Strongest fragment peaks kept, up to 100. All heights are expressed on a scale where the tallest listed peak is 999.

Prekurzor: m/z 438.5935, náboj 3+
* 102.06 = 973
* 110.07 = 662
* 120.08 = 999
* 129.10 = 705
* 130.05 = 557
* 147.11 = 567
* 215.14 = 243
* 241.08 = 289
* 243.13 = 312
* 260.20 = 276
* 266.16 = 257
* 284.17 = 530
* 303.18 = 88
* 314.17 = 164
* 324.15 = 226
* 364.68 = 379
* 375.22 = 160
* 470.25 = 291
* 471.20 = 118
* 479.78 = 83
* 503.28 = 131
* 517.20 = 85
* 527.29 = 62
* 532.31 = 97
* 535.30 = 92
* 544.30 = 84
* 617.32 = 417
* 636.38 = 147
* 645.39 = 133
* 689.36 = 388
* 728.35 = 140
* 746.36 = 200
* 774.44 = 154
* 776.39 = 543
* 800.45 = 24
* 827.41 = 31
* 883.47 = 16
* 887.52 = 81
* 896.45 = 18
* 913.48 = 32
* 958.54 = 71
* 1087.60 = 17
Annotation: y1 at 147.11; y4 at 532.31; y5 at 645.39; y6 at 774.44; y7 at 887.52; y8++ at 479.78; y9 at 1087.60; y9++ at 544.30; y1-H2O at 129.10; y9-H2O++ at 535.30; immonium E at 102.06
Assignment: ILEALEIEKQK [0.90]
Modifications: none
Formula: C59H104N14O19
Monoisotopic mass: 1312.7602 Da
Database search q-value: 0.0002
Taxon: Mus musculus
Measured neutral mass: 1312.759 Da
Order not shown by the fragments: E8-Q10

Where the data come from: Sample origin: Mus musculus. For digestion, trypsin was used. Fragmentation: HCD; instrument: Q Exactive HF-X.